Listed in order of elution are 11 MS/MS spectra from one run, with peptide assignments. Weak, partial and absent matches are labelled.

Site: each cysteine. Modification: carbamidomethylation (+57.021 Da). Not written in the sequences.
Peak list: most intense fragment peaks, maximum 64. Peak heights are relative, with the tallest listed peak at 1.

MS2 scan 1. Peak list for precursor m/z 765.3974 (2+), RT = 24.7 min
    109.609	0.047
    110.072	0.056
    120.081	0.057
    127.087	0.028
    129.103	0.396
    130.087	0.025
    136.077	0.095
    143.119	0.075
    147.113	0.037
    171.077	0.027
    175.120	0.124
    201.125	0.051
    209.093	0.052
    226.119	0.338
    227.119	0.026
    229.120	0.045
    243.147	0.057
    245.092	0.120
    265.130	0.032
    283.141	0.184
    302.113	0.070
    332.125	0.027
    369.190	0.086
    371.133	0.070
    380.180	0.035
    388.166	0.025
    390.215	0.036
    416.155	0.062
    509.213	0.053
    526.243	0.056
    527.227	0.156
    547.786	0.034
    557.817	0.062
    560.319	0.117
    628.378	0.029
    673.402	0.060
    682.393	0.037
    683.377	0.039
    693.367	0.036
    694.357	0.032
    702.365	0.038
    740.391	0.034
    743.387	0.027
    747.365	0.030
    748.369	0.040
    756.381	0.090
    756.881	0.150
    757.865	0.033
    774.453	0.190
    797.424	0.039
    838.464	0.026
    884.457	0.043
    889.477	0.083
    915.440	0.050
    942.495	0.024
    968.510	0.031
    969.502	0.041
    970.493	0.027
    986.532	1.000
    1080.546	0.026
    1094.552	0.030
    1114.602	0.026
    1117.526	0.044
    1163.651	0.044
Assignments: 120.081 F immonium, 175.120 y1, 243.147 internal NK, 245.092 b2, 302.113 b3, 388.166 a4, 390.215 y3, 416.155 b4, 526.243 b5-H2O, 527.227 b5-NH3, 557.817 y10^2, 560.319 y5, 673.402 y6, 756.381 precursor-H2O^2, 756.881 precursor-NH3^2, 774.453 y7, 889.477 y8, 968.510 y9-H2O, 969.502 y9-NH3, 986.532 y9
Ranking:
1. FD(-h2o)GNKPDTLGLNTR - 85%
Formula: C66H104N20O22 | Precursor error: +11.0 ppm | Intensity explained: 50%

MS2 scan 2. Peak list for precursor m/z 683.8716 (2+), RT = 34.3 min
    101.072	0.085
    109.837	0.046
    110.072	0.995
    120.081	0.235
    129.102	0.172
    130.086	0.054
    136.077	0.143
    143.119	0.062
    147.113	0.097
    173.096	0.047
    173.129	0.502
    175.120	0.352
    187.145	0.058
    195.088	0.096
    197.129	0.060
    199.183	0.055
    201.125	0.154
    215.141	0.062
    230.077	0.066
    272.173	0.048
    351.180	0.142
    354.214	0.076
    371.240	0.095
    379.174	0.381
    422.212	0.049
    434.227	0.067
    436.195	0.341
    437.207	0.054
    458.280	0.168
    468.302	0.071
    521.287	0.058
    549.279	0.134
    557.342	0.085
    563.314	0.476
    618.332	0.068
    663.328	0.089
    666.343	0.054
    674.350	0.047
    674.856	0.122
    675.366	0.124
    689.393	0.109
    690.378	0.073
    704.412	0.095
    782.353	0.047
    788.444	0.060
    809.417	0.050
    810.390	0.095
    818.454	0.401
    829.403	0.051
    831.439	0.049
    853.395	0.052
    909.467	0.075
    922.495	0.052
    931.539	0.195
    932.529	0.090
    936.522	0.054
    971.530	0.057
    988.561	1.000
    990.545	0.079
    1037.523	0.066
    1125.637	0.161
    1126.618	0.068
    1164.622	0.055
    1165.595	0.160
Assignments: 110.072 H immonium, 120.081 F immonium, 175.120 y1, 195.088 internal HG, 197.129 internal PV, 351.180 a3, 354.214 y3-NH3, 371.240 y3, 379.174 b3, 436.195 b4, 521.287 a5, 549.279 b5, 557.342 y5, 563.314 y10^2, 663.328 b6, 674.856 precursor-H2O^2, 704.412 y6, 810.390 b7, 818.454 y7, 909.467 b8, 931.539 y8, 971.530 y9-NH3, 988.561 y9
Ranking:
1. (fo)-NVHGINFVSPVR - 85%
Formula: C61H95N19O17 | Precursor error: +9.7 ppm | Intensity explained: 61%

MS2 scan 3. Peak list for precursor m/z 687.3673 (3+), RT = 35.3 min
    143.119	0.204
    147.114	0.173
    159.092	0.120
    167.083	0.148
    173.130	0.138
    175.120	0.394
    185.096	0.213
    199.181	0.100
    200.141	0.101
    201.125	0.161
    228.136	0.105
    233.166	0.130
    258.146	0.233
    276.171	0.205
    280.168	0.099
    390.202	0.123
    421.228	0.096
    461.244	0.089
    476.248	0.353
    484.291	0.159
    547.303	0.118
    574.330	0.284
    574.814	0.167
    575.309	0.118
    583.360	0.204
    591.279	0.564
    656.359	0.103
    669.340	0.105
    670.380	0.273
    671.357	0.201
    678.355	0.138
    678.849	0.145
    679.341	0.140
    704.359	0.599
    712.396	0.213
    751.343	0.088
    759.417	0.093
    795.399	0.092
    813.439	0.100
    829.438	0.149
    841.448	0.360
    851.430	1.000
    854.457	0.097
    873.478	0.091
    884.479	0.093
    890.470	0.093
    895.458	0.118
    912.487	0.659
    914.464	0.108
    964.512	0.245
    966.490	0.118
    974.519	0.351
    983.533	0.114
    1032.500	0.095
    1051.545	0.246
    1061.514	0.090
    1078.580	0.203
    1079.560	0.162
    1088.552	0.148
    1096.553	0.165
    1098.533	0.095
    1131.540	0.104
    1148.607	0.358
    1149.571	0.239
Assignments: 173.130 internal SI-CO, 175.120 y1, 201.125 internal SI, 276.171 y2, 421.228 b7^2, 476.248 y4, 484.291 b4, 583.360 b5, 591.279 y5, 704.359 y6, 712.396 b6, 829.438 y15-H2O^2, 841.448 b7, 851.430 y7, 895.458 b8-NH3, 912.487 b8, 964.512 y8, 1051.545 y9, 1079.560 b10-NH3, 1096.553 b10, 1148.607 y10
Ranking:
1. NQK(me)VVEEAPSIFLDAETR - 85%
Formula: C90H146N24O31 | Precursor error: +10.4 ppm | Intensity explained: 52%

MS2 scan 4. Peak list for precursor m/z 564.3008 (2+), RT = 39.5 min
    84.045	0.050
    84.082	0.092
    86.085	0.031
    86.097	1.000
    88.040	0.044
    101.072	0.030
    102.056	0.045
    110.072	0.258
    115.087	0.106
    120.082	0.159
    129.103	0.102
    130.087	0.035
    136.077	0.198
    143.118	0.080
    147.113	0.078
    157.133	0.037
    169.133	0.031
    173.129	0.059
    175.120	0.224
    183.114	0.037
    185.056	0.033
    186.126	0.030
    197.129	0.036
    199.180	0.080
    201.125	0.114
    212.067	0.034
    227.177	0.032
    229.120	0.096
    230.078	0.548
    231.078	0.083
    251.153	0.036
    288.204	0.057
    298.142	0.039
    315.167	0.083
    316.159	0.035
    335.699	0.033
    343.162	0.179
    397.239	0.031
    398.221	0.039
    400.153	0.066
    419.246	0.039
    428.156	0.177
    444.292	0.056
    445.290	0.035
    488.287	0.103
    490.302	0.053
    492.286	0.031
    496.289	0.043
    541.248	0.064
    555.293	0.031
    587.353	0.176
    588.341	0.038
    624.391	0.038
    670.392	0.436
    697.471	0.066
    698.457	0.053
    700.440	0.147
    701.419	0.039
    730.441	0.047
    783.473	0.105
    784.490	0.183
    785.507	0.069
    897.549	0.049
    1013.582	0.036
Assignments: 84.045 E-H2O immonium, 86.097 L/I immonium, 88.040 D immonium, 102.056 E immonium, 110.072 H immonium, 120.082 F immonium, 175.120 y1, 419.246 y7^2, 428.156 b3, 488.287 y4, 541.248 b4, 555.293 precursor-H2O^2, 587.353 y5, 700.440 y6
Ranking:
1. (fo)-FDHLVAIER - 75%

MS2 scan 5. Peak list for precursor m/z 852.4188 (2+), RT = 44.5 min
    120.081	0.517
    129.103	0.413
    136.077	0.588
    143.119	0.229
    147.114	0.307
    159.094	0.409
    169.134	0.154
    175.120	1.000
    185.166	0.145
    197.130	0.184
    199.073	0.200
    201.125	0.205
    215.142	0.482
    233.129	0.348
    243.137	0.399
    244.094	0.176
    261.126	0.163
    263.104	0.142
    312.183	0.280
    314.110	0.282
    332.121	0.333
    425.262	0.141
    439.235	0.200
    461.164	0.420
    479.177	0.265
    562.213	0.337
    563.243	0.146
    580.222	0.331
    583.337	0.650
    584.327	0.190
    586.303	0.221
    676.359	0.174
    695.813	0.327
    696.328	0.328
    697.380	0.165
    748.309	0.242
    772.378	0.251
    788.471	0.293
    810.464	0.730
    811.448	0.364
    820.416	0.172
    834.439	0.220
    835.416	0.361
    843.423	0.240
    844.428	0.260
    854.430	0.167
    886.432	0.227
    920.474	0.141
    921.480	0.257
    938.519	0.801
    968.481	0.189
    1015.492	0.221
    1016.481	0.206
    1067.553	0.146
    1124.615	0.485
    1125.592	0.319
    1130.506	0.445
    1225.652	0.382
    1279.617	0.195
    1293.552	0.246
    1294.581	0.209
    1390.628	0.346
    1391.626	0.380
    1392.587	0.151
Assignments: 120.081 F immonium, 159.094 W immonium, 175.120 y1, 263.104 b2, 312.183 y2, 332.121 b3-H2O, 425.262 y3, 461.164 b4-H2O, 479.177 b4, 562.213 b5-H2O, 580.222 b5, 583.337 y5, 748.309 b6-H2O, 810.464 y7, 843.423 precursor-H2O^2, 921.480 y8-NH3, 938.519 y8, 1124.615 y9, 1225.652 y10
Ranking:
1. (fo)-FSSETWQNLGTLHR - 80%
2. FS(fo)SETWQNLGTLHR - 5%

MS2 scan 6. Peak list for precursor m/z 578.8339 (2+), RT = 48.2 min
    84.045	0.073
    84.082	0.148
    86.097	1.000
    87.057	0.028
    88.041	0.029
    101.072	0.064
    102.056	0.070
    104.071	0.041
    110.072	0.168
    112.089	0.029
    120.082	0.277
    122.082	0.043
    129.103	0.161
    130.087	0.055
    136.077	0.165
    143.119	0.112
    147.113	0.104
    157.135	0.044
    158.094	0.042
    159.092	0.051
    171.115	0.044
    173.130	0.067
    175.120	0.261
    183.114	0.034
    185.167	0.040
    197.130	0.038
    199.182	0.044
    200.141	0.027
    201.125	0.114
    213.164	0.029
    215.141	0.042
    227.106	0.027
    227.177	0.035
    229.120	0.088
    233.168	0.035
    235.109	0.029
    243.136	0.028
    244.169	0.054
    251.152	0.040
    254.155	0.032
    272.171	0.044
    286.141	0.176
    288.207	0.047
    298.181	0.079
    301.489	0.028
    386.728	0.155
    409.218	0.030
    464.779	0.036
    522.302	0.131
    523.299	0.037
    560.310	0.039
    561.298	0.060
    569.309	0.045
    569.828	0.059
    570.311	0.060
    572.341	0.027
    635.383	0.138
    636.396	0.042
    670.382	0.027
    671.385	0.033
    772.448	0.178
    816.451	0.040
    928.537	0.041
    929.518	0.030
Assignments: 86.097 L/I immonium, 88.041 a1, 110.072 H immonium, 112.089 R-NH3 immonium, 120.082 F immonium, 143.119 internal LG-CO, 158.094 y1-NH3, 171.115 internal LG, 175.120 y1, 201.125 a2, 229.120 b2, 235.109 internal SF, 251.152 internal HL, 286.141 b3, 288.207 y2, 386.728 y6^2, 464.779 y8^2, 522.302 y4, 569.828 precursor-H2O^2, 570.311 precursor-NH3^2, 635.383 y5, 772.448 y6, 928.537 y8
Ranking:
1. (fo)-SLGVHLSFIR - 85%
Formula: C53H85N15O14 | Precursor error: +11.4 ppm | Intensity explained: 60%

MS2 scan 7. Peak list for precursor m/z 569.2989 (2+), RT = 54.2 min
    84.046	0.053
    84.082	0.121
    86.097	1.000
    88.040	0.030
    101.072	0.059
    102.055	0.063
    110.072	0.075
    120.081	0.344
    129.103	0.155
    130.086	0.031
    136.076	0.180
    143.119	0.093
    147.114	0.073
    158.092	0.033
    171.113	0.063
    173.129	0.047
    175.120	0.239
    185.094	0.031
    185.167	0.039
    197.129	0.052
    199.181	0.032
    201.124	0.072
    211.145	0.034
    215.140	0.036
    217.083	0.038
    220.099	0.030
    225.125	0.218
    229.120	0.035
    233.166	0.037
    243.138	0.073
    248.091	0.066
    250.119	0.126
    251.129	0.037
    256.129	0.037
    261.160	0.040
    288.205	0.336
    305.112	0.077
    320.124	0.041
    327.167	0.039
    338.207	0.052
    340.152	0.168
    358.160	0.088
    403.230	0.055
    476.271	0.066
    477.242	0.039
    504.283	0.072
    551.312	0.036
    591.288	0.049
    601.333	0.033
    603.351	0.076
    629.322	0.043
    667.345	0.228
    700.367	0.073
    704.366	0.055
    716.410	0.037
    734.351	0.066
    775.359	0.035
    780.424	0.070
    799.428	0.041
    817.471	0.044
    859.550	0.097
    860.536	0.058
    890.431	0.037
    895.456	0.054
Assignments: 86.097 L/I immonium, 88.040 D immonium, 136.076 Y immonium, 158.092 y1-NH3, 175.120 y1, 201.124 internal DL-CO, 215.140 a2, 217.083 internal TD, 225.125 b2-H2O, 229.120 internal DL, 243.138 b2, 288.205 y2, 340.152 b3-H2O, 358.160 b3, 403.230 y3, 504.283 y4, 667.345 y5, 780.424 y6, 895.456 y7
Ranking:
1. (fo)-ITDLYTDLR - 85%
Formula: C50H80N12O18 | Precursor error: +10.4 ppm | Intensity explained: 52%

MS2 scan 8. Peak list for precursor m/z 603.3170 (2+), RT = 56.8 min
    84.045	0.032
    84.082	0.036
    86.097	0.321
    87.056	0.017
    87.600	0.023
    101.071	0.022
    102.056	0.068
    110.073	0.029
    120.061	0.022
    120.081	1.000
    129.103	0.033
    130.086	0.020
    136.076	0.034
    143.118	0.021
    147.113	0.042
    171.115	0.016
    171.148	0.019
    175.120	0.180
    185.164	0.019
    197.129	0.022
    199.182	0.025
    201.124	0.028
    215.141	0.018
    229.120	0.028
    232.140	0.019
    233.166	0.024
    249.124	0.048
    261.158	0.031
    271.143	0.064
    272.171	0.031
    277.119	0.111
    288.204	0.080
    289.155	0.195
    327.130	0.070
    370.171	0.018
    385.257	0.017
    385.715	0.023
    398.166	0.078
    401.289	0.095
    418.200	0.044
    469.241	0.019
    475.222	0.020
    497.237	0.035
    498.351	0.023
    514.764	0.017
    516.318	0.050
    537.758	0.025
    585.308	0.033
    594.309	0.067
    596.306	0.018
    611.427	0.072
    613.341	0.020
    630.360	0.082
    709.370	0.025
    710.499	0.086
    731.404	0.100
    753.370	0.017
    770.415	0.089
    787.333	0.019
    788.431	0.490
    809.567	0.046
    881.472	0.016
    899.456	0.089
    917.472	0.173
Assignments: 84.045 E-H2O immonium, 86.097 L/I immonium, 87.056 N immonium, 102.056 E immonium, 120.081 F immonium, 175.120 y1, 201.124 internal DI-CO, 229.120 internal DI, 249.124 internal FE-CO, 261.158 a2, 271.143 b2-H2O, 277.119 internal FE, 288.204 y2, 289.155 b2, 385.715 y7-H2O^2, 401.289 y3, 418.200 b3, 475.222 b4, 516.318 y4, 594.309 precursor-H2O^2, 613.341 y5-NH3, 630.360 y5, 731.404 y6, 770.415 y7-H2O, 787.333 b7-H2O, 788.431 y7, 899.456 y8-H2O, 917.472 y8
Ranking:
1. (fo)-IFEGTNDILR - 85%
Formula: C53H84N14O18 | Precursor error: +8.8 ppm | Intensity explained: 77%

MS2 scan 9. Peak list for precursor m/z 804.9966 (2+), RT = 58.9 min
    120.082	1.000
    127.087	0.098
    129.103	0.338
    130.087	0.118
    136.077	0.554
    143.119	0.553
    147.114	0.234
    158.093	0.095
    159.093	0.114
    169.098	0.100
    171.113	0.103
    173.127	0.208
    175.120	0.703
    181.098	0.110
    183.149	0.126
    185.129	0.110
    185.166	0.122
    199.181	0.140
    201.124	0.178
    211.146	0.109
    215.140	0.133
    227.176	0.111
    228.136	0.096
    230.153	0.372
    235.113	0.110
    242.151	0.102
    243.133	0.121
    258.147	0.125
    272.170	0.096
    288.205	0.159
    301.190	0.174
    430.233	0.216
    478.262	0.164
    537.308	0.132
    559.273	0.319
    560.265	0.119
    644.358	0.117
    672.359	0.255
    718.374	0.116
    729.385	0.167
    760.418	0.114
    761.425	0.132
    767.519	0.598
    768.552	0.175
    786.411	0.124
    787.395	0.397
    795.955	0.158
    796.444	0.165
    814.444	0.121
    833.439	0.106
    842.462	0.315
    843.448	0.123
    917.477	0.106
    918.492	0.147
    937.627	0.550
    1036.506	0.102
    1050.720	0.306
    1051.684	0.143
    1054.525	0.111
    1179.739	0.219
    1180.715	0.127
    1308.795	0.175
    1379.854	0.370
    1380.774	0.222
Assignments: 158.093 y1-NH3, 175.120 y1, 230.153 b2, 288.205 y2, 301.190 b3, 430.233 b4, 559.273 b5, 672.359 b6, 729.385 b7, 767.519 y7, 842.462 b8, 937.627 y9, 1050.720 y10, 1179.739 y11, 1308.795 y12, 1379.854 y13
Ranking:
1. SK(me)AEELGLPILGVLR - 90%
Formula: C73H129N19O21 | Precursor error: +10.9 ppm | Intensity explained: 37%

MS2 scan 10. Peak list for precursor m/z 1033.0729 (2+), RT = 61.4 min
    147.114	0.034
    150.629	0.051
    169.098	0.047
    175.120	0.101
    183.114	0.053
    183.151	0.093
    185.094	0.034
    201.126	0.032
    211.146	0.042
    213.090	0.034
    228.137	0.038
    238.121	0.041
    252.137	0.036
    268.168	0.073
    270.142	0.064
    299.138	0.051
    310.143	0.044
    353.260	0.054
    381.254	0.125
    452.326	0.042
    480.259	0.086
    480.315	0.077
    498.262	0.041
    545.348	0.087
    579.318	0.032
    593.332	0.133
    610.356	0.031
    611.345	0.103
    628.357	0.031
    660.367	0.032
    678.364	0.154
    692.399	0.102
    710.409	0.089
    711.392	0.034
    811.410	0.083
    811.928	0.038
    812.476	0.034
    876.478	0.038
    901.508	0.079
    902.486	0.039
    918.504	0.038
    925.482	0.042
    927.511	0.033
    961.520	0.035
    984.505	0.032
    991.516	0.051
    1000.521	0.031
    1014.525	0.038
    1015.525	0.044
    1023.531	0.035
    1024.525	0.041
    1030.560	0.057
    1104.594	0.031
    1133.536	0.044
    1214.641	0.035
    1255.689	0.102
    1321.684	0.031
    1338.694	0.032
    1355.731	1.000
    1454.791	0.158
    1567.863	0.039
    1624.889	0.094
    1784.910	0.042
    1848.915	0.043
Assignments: 175.120 y1, 183.114 internal LS-H2O, 183.151 internal PI-CO, 201.126 internal LS, 211.146 internal PI, 213.090 b2-H2O, 268.168 internal PIG, 310.143 b3-H2O, 381.254 internal PIGL, 498.262 b5, 545.348 y5, 593.332 b6-H2O, 611.345 b6, 660.367 y6, 678.364 y12^2, 692.399 b7-H2O, 710.409 b7, 901.508 y9, 1030.560 y10, 1338.694 y12-NH3, 1355.731 y12, 1454.791 y13, 1567.863 y14, 1624.889 y15
Ranking:
1. ETPIGLVPK(succ)EGALDLSGLR - 90%
Formula: C91H153N23O31 | Precursor error: +10.1 ppm | Intensity explained: 61%

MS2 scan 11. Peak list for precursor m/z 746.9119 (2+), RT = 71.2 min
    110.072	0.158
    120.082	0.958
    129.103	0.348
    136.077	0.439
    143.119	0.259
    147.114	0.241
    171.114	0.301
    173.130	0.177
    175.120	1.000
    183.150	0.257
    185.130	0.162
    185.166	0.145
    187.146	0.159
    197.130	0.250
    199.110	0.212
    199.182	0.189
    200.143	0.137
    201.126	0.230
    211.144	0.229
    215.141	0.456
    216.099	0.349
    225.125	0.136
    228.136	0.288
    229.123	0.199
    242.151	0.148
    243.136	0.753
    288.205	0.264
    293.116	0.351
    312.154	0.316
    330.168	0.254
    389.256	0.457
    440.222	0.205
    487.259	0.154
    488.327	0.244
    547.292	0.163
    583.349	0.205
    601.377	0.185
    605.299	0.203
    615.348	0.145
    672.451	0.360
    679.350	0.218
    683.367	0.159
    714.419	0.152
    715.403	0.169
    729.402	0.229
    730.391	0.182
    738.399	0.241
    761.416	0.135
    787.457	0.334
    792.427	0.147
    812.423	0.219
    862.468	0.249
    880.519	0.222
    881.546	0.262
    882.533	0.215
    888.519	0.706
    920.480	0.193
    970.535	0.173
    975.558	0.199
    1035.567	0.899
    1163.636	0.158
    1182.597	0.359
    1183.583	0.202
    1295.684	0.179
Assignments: 120.082 F immonium, 173.130 internal LS-CO, 175.120 y1, 185.130 internal AL, 201.126 internal LS, 215.141 a2, 216.099 internal SQ, 225.125 b2-H2O, 243.136 b2, 288.205 y2, 312.154 b3-H2O, 330.168 b3, 389.256 y3, 440.222 b4-H2O, 488.327 y4, 605.299 b5, 672.451 y6, 738.399 precursor-NH3^2, 787.457 y7, 888.519 y8, 1035.567 y9, 1163.636 y10
Ranking:
1. (fo)-TLSQFTDALVTIR - 85%
Formula: C66H109N17O22 | Precursor error: +10.7 ppm | Intensity explained: 50%

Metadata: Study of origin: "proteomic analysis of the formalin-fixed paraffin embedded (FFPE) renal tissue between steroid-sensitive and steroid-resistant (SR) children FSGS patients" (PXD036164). The sample derives from Homo sapiens. The protease here was trypsin. For these measurements the instrument was Q Exactive HF and fragmentation was done by HCD.